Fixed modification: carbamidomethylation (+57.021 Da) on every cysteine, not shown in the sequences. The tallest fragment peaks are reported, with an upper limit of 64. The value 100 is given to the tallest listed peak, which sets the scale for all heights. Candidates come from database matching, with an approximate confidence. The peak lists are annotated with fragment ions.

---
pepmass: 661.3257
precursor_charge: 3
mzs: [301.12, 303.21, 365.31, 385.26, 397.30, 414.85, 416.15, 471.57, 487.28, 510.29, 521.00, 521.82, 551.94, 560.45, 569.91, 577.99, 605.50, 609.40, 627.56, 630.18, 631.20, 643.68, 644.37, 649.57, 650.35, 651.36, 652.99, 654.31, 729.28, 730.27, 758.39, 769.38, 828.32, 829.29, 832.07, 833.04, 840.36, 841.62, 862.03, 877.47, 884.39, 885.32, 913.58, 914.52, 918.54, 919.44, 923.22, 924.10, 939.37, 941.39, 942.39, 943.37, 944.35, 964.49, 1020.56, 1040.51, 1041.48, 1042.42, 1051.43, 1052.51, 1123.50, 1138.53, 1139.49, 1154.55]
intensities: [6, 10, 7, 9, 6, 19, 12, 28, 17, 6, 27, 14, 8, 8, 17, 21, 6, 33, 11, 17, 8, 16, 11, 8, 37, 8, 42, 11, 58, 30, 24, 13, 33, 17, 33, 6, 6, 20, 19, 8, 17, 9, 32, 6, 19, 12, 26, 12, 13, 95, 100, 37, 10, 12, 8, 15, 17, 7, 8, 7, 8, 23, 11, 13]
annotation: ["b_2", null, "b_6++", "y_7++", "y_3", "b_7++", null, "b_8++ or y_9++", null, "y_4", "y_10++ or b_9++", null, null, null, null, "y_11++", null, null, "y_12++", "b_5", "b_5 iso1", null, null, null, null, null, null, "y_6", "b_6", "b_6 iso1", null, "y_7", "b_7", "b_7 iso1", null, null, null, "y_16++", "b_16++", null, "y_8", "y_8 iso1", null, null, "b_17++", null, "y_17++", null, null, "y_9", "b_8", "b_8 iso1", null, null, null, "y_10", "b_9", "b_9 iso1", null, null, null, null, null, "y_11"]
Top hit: HYEAEVVNVGDDGSLHLK (secure)
PTMs: none
Theoretical neutral mass: 1980.9541 Da
Precursor error: +0.6 ppm
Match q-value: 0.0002
Source protein: Heterokaryon incompatibility domain-containing protein (KP509_17G057800, A0A8T2SX82)
Residues: 407-424
Species: Ceratopteris richardii
Measured neutral mass: 1980.955 Da

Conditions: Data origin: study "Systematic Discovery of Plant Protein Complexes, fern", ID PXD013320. Taxonomy: Ceratopteris richardii. The sample: run type: fraction series; material: frond extract; extract: native extract, size exclusion chromatography. Proteins were digested with trypsin. Tandem mass spectra were obtained on Orbitrap Fusion. Low-resolution MS/MS; allow 0.5 m/z on fragment masses.